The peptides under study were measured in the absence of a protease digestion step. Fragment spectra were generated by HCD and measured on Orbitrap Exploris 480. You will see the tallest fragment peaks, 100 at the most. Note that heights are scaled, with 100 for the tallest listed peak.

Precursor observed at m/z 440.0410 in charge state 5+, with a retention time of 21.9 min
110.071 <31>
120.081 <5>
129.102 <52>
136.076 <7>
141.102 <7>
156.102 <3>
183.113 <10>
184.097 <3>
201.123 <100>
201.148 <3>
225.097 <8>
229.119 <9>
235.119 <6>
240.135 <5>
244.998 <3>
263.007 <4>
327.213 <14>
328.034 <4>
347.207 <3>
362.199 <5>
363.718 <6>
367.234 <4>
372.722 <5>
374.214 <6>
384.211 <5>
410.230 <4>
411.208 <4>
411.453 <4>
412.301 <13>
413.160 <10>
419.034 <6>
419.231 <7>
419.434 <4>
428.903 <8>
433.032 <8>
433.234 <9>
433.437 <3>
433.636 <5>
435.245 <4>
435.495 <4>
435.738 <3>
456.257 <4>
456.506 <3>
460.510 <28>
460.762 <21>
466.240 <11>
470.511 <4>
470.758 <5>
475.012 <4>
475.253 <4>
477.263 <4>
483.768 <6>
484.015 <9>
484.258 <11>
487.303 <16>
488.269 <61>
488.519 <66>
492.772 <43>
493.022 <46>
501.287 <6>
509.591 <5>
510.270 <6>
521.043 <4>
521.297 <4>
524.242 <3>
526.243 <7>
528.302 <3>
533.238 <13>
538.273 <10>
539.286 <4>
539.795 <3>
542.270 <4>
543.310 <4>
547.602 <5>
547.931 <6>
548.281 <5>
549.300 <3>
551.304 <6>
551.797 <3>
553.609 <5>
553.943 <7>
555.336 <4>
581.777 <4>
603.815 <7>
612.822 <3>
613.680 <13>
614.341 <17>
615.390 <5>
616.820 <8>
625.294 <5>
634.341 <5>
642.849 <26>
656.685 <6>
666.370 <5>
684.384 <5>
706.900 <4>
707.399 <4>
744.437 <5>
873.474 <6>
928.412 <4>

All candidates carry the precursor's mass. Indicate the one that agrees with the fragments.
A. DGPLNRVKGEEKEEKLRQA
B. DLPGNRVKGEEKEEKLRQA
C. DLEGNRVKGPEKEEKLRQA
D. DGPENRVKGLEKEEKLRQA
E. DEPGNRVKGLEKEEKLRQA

Answer: C
The number of matched b and y ions is 7 for A, 9 for B, 14 for C, 7 for D and 7 for E.

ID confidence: near certain
Matched peaks:
- a2, 201.12
- b2, 229.12
- y6-H2O++, 363.72
- y6++, 372.72
- y3, 374.21
- y11+++, 428.90
- y4, 487.30
- y8-NH3++, 492.77
- y8++, 501.29
- y16+++, 613.68
- y10++, 614.34
- y5, 615.39
- y11-NH3++, 634.34
- y11++, 642.85
- y17+++, 656.69
- y12++, 706.90
- y12++ iso1, 707.40
- y6, 744.44
- y7, 873.47